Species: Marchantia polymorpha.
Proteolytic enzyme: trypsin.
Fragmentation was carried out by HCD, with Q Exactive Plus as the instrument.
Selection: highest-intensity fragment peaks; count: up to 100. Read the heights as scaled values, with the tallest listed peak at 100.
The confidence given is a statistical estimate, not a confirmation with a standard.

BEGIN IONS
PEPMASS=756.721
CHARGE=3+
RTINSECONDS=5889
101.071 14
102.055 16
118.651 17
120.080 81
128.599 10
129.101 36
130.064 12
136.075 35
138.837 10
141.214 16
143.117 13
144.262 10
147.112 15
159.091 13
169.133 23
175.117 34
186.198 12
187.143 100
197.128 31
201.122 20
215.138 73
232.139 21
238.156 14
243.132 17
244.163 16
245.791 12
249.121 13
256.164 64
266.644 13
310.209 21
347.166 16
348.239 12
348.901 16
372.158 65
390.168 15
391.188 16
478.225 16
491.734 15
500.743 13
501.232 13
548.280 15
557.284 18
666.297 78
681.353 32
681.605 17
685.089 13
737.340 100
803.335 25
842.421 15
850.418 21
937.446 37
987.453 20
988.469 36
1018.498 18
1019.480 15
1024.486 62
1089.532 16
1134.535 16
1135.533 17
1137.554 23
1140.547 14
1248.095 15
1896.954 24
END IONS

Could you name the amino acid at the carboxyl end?
R, arginine.

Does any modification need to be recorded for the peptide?
Yes. Modification(s): oxidation on M3.

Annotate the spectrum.
175.117 y1 +R; 391.188 y3 +SE; 478.225 y4 +S; 666.297 y6 +ST; 737.340 y7 +A; 850.418 y8 +L; 937.446 y9 +S; 1024.486 y10 +S; 1137.554 y11 +I; 243.132 b2 +EI; 390.168 b3 +M[Oxidation]; 1018.498 b9; 372.158 b3-H2O; 681.353 b6-H2O; 102.055 a1; 215.138 a2; 310.209 internal PVL

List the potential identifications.
EIM[Oxidation]PVLMSTLISSLASTSSER (0.99)

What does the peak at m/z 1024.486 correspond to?
The peak at m/z 1024.486 is assigned to y10, which represents the last 10 residues (SSLASTSSER), charge 1+.

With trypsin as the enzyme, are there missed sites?
None were missed.

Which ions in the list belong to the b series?
b2, b3 and b9.